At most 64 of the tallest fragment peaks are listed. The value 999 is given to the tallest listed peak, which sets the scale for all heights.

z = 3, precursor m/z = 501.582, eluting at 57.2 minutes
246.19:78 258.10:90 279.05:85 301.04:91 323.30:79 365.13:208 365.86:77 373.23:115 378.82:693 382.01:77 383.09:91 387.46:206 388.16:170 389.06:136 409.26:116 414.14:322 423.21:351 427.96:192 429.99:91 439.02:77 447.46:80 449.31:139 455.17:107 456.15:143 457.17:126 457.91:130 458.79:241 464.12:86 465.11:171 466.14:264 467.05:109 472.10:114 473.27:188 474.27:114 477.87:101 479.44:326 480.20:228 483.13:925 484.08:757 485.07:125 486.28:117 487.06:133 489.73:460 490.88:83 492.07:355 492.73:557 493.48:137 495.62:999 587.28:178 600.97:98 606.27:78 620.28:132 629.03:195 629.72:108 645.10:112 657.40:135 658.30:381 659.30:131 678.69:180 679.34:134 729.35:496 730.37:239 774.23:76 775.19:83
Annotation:
* 495.62 = precursor-H2O+++
* 729.35 = y7
* 658.30 = y6
* 423.21 = b7++
* 414.14 = b7-H2O++
* 458.79 = b8++
* 730.37 = y7 isotope
* 365.13 = y7++
* 678.69 = b12++
* 587.28 = y5
* 659.30 = y6 isotope
* 645.10 = b5
* 429.99 = y8++
* 323.30 = b5++
* 246.19 = y2
* 774.23 = b6
Peptide: HM(+15.99)GW(+15.99)TEAADLIVK
Match probability: 0.50
Other contenders: H(+15.99)M(+15.99)GWTEAADLIVK [0.25]
The peaks do not settle the modification site.
Measured neutral mass: 1501.724 Da

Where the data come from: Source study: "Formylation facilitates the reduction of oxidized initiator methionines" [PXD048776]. The sample derives from Escherichia coli. The sample: method: C18 nanoLC, Orbitrap Fusion Lumos, positive mode, DDA CID. The enzyme used for digestion was trypsin. Ion dissociation was performed by CID. Fragment m/z values are accurate only to about 0.5.